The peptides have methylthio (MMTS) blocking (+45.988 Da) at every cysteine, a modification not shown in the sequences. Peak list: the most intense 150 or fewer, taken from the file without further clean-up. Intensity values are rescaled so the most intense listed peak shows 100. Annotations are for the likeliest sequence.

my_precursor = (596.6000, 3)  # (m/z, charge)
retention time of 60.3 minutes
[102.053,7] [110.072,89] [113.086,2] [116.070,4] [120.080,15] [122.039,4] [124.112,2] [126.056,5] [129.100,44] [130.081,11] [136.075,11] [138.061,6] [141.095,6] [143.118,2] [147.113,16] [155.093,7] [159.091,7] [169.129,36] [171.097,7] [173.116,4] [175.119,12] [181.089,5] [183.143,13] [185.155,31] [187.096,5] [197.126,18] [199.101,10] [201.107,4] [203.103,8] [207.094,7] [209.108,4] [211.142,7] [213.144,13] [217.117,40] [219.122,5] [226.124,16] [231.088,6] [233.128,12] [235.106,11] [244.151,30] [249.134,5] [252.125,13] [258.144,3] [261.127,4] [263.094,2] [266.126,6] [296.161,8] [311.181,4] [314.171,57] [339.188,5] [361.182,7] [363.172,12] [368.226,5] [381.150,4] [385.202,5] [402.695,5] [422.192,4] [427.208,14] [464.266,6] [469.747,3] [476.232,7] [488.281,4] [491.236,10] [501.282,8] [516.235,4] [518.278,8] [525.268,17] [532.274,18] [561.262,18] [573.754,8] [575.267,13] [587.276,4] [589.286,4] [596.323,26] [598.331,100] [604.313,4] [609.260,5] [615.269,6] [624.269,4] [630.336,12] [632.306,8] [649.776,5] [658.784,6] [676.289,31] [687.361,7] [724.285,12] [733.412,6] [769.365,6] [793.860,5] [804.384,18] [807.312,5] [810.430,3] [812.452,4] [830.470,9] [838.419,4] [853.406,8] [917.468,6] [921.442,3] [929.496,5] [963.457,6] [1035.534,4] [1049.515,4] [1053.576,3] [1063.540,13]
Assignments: immonium H at 110.072, y6 at 676.289, y5 at 561.262, y7 at 804.384, prec-CH4SO 3+ at 575.267, y1 at 175.119, b6 at 724.285, immonium E at 102.053, y3 at 361.182, y8 at 917.468, y7 2+ at 402.695, b5 at 609.260, b3 at 381.150
ID: HNELDDM[+15.9949]IKDAEEGR 0.99
PTMs: oxidation on M7
Error: -0.6 ppm
Matched intensity: 19%
Backbone bonds with an ion: 9 of 14
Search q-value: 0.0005

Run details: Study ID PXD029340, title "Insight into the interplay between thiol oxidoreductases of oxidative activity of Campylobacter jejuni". Species of origin: Campylobacter jejuni subsp. jejuni 81116. Sample conditions: strain: 81116; genome: CP000814; material: cells; extract: periplasmic proteins (osmotic shock, TCA precipitation); medium: BHI with 5% fetal bovine serum; time: 16-18 h; setting: microaerobic, 37 °C. Digestion of the proteins employed trypsin. Spectrometer: Q Exactive.